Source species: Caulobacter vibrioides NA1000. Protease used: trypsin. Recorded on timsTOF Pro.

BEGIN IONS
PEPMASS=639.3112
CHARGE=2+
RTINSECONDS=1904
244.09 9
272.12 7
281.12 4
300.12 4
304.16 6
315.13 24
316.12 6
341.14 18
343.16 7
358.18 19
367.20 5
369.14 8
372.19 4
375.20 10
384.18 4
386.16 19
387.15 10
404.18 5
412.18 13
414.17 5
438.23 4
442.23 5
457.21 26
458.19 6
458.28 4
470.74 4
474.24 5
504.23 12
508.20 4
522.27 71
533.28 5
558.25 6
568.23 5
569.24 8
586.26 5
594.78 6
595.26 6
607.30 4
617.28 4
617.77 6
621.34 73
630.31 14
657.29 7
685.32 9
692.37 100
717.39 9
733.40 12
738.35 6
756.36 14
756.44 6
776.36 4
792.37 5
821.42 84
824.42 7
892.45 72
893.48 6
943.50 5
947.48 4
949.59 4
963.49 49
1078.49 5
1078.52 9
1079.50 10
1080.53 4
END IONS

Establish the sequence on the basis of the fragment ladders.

For precursor m/z 639.3112 and charge 2+: neutral mass 1276.608 Da.

Reading from the C-terminal end, the y series starts at water plus a proton (19.018):
y2 304.16: +285.14 = a gap consistent with E + R, or V + W
y3 375.20: +71.04 = A
y4 522.27: +147.07 = F
y5 621.34: +99.07 = V
y6 692.37: +71.03 = A
y7 821.42: +129.05 = E
y8 892.45: +71.03 = A
y9 963.49: +71.04 = A
y10 1078.52: +115.03 = D
What remains between the final y ion and the whole peptide (MH+)? 199.10 = a gap consistent with A + Q

Stepping through the b ions from the N-terminus, beginning from a proton (1.007):
b? 315.13: +314.12 = a gap consistent with Q + W
b? 386.16: +71.03 = A
b? 457.21: +71.05 = A
b? 586.26: +129.05 = E
b? 657.29: +71.03 = A
b? 756.36: +99.07 = V

Sequence with mass gaps: [gap 199.10]DAAEAVFA[gap 285.14].

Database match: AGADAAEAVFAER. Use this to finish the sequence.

- AGA: calculated 199.096, observed 199.10
- ER: calculated 285.144, observed 285.14
Calculated mass 1276.605 Da; observed 1276.608 Da.

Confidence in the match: 99%
Fragment assignments: 272.12 -> AAE internal, 304.16 -> y_2, 315.13 -> b_4, 358.18 -> y_3-NH3, 375.20 -> y_3, 386.16 -> b_5, 387.15 -> DAAE internal, 457.21 -> b_6, 522.27 -> y_4, 558.25 -> a_7, 586.26 -> b_7, 594.78 -> y_12-H2O(2+), 621.34 -> y_5, 630.31 -> precursor-H2O(2+), 657.29 -> b_8, 692.37 -> y_6, 738.35 -> b_9-H2O, 756.36 -> b_9, 821.42 -> y_7, 892.45 -> y_8, 963.49 -> y_9, 1078.52 -> y_10